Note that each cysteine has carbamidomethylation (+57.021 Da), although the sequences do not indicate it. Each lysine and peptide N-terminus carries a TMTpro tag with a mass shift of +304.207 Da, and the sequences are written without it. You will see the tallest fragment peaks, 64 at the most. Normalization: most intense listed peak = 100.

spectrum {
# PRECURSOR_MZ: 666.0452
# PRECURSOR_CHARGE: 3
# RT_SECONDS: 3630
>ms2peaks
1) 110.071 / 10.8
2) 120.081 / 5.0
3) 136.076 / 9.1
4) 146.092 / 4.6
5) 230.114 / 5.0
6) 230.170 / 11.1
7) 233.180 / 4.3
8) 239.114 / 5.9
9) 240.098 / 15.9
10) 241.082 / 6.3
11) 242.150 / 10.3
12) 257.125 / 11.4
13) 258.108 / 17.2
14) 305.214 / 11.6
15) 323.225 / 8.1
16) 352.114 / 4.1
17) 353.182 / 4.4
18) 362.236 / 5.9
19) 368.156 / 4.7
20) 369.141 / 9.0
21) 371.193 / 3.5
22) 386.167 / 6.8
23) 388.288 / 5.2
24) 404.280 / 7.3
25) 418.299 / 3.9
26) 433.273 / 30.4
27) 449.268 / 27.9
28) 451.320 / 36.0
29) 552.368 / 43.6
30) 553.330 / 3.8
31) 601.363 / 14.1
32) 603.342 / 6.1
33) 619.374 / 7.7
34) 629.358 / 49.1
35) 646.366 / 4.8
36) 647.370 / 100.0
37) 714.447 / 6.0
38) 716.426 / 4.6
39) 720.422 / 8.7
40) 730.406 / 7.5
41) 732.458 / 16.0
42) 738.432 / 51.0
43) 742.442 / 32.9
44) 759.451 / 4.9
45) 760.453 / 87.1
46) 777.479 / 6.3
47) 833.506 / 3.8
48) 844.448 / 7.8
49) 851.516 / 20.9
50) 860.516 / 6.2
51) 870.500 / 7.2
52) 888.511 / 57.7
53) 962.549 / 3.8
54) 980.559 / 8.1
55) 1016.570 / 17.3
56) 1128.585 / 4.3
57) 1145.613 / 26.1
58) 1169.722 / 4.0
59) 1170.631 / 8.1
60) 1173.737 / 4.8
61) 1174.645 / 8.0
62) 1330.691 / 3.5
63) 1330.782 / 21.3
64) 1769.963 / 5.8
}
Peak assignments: y1 +K = 451.32, y2 +T = 552.37, y4 +AD = 738.43, y5 +L = 851.52, y6 +E = 980.56, b1 +G = 362.24, b2 +S = 449.27, b4 +PT = 647.37, b5 +L = 760.45, b6 +Q = 888.51, b7 +Q = 1016.57, b8 +E = 1145.61, y4-H2O = 720.42, y5-H2O = 833.51, y6-H2O = 962.55, b4-H2O = 629.36, b5-H2O = 742.44, b6-H2O = 870.50, b8-NH3 = 1128.59, a4 = 619.37, a5 = 732.46, a6 = 860.52, int(QE-CO) = 230.11, int(QE-H2O) = 240.10, int(LQ) = 242.15, int(QQ) = 257.13, int(QE) = 258.11, int(QEL-H2O) = 353.18, int(QQE-H2O) = 368.16, int(QEL) = 371.19, int(QQE) = 386.17, cleaved tag = 305.21
Sequence: GSPTLQQELADTK [almost certain, 99%]
Modified residues: only the fixed ones
Molecular formula: C74[13C]14H148N18[15N]4O29
Monoisotopic mass: 1995.1134 Da
Mass error: +0.2 ppm
Share of listed intensity explained: 74%
Backbone bonds with an ion: 10 of 12
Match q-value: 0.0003
Taxon: Rattus norvegicus

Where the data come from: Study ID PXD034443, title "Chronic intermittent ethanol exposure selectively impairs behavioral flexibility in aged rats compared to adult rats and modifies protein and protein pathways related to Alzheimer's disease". Taxonomy: Rattus norvegicus. Sample details: material: hippocampus; time: young adult (8 weeks old at start); tmt mix: ethanol gavage and water gavage rats; fraction: 21. Proteins were cut into peptides with trypsin. The measurements were made on Q Exactive HF.